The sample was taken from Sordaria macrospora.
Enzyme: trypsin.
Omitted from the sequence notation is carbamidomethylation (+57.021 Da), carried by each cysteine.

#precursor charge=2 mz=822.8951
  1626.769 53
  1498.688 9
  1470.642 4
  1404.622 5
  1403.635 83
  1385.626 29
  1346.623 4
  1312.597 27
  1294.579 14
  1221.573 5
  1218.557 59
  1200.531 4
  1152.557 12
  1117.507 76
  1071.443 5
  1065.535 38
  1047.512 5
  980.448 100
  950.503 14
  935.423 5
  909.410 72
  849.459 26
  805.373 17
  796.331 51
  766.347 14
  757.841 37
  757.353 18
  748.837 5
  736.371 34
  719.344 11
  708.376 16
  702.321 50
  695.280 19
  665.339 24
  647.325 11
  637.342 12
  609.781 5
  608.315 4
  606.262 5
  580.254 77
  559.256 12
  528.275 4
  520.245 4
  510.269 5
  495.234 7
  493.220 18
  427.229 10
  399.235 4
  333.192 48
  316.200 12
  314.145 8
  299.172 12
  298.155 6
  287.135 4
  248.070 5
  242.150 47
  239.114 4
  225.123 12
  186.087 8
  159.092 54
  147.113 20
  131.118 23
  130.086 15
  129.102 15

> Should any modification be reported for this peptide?
No, none to report.

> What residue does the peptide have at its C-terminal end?
K (lysine).

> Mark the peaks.
980.448	y8
1403.635	y12
580.254	y4
1117.507	y9
909.410	y7
1218.557	y10
159.092	immonium W
796.331	y6
702.321	y12(2+)
333.192	y2
242.150	b2
1065.535	b10
757.841	y13-NH3(2+)
736.371	b7
1385.626	y12-H2O
1312.597	b12
849.459	b8
665.339	b6
147.113	y1
695.280	y5
493.220	y3
757.353	y13-H2O(2+)
708.376	a7
129.102	y1-H2O
130.086	y1-NH3
1294.579	b12-H2O
950.503	b9
766.347	y13(2+)
1152.557	b11
559.256	y9(2+)
299.172	b3
637.342	a6
225.123	b2-NH3
719.344	b7-NH3
647.325	b6-H2O
427.229	b4
1498.688	b13
186.087	internal-QG
314.145	internal-QGQ
248.070	internal-SC
1047.512	b10-H2O
510.269	b5-H2O
609.781	y10(2+)
399.235	a4
1346.623	y11
287.135	internal-GQT
1200.531	y10-H2O
528.275	b5
239.114	internal-TH

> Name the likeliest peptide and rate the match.
IQGQTHALTDSCWK
Reliability: 0.99

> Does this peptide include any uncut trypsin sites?
No missed cleavages.

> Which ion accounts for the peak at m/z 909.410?
It is y7 at m/z 909.410: the last 7 residues (LTDSCWK), charge 1+.

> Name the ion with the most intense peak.
The ion at m/z 980.448 is y8, corresponding to the last 8 residues (ALTDSCWK), charge 1+.